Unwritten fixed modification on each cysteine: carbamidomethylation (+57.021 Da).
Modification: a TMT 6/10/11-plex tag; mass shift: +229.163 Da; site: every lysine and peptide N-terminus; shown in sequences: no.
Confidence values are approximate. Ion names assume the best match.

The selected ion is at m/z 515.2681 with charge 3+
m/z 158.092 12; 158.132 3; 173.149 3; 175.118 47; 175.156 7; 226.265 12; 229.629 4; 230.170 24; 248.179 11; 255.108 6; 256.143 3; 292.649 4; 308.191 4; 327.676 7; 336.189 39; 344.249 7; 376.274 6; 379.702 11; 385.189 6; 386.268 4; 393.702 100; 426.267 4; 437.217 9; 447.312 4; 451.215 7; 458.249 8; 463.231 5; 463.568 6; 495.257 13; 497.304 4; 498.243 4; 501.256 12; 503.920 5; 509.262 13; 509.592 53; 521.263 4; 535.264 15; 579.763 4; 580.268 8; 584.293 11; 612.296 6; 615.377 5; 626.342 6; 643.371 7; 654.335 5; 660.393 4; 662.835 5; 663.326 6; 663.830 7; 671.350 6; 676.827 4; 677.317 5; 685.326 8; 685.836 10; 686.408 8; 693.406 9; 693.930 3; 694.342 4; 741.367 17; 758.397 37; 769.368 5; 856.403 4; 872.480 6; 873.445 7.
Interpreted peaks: y1-NH3 at 158.092 | y1 at 175.118 | y3 2+ at 229.629 | whole tag at 230.170 | y5-NH3 2+ at 327.676 | y5 2+ at 336.189 | b5 2+ at 379.702 | y6-NH3 2+ at 385.189 | b1 at 386.268 | y6 2+ at 393.702 | b2-NH3 at 426.267 | b6 2+ at 437.217 | y7 2+ at 451.215 | y3 at 458.249 | b3-NH3 at 497.304 | y4-NH3 at 498.243 | p-H2O 3+ at 509.262 | p-NH3 3+ at 509.592 | b8-NH3 2+ at 535.264 | y10 2+ at 579.763 | a4 at 615.377 | b4-NH3 at 626.342 | b4 at 643.371 | b10-NH3 2+ at 676.827 | b5-NH3 at 741.367 | b5 at 758.397 | y6-NH3 at 769.368 | b6-NH3 at 856.403
Sequence: RGAEDDRGPWR
Confidence: confident
Modified residues: only the fixed ones | Elemental formula: C62[13C]4H103N22[15N]O20 | Mass error: -1.9 ppm | Intensity explained: 66% | Source protein: Eukaryotic translation initiation factor 3 subunit A (EIF3A, Q14152) | Position in protein: 1131-1141 | Measured neutral mass: 1542.782 Da | Stretches of unproven order: G2-E4, R7-G8, P9-W10

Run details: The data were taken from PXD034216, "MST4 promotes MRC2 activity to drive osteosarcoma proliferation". Sample organism: Homo sapiens. Proteolysis was carried out with trypsin. MS/MS on Orbitrap Fusion, fragmentation by HCD.